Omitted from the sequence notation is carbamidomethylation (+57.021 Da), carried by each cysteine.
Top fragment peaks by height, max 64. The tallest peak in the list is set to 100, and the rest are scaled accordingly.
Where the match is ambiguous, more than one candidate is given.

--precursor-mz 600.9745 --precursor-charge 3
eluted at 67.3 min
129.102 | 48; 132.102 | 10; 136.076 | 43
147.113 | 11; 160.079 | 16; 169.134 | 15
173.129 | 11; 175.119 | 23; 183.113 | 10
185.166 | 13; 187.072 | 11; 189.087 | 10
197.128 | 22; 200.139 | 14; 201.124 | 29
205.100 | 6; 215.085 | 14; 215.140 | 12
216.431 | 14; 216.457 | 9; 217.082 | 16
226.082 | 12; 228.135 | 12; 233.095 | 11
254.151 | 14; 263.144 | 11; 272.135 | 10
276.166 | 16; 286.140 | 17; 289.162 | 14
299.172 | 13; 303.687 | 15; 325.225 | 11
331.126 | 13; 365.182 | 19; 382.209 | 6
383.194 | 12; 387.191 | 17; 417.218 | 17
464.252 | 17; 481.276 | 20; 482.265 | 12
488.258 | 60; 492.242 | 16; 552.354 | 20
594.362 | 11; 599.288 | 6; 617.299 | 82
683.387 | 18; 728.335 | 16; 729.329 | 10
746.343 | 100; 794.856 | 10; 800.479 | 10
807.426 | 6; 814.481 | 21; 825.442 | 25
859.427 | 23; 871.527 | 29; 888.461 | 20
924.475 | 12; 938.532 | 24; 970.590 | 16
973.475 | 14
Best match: QGITVLSENLEEAQNR [secure, 99%]
Modified residues: none; Formula: C74H125N23O29; Monoisotopic mass: 1799.9014 Da; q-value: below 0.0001; Precursor neutral mass: 1799.902 Da; Order not shown by the fragments: Q1-I3, T4-E8
Ion assignments:
* 175.119 = y1
* 289.162 = y2
* 417.218 = y3
* 488.258 = y4
* 617.299 = y5
* 746.343 = y6
* 859.427 = y7
* 973.475 = y8
* 299.172 = b3
* 272.135 = y2-NH3
* 599.288 = y5-H2O
* 728.335 = y6-H2O
* 382.209 = b4-H2O
* 383.194 = b4-NH3
* 481.276 = b5-H2O
* 482.265 = b5-NH3
* 594.362 = b6-H2O
* 924.475 = b9-H2O
* 331.126 = int(SEN)

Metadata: Sample species: Streptococcus mutans serotype C. Conditions of this sample: material: cytoplasmic membrane; medium: Terleckyj defined medium; genotype: wild type. The peptides result from digestion with trypsin. The instrument in this experiment was Q Exactive HF.